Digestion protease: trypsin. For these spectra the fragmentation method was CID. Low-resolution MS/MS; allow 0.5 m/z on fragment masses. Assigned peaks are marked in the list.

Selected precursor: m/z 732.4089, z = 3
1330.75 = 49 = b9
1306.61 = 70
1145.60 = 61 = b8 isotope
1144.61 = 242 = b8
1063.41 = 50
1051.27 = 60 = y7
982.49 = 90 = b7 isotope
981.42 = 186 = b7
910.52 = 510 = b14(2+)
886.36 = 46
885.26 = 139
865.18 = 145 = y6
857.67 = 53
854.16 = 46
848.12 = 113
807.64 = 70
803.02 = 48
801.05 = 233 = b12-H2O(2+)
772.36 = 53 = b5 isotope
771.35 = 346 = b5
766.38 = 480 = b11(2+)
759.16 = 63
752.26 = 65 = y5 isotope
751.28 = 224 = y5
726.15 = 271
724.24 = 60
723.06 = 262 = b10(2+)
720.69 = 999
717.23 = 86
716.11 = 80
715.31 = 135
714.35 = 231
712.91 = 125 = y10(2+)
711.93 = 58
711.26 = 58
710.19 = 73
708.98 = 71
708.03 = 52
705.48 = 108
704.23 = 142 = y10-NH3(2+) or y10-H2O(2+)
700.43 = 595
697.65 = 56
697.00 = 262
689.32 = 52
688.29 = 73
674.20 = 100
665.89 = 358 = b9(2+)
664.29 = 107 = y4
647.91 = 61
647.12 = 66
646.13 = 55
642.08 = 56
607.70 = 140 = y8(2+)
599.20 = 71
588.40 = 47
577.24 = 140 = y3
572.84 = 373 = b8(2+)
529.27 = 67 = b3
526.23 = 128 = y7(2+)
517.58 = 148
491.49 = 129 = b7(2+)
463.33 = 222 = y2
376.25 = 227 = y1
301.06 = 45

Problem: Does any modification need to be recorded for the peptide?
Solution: Affirmative: a TMT 6/10/11-plex tag on the N-terminus and a TMT 6/10/11-plex tag on K15.

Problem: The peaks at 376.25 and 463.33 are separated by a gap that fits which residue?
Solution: Gap 87.08: serine (S), residue mass 87.03.

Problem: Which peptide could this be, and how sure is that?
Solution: (+229.16)-SIVLEPIYWNSSNSK(+229.16) - 0.99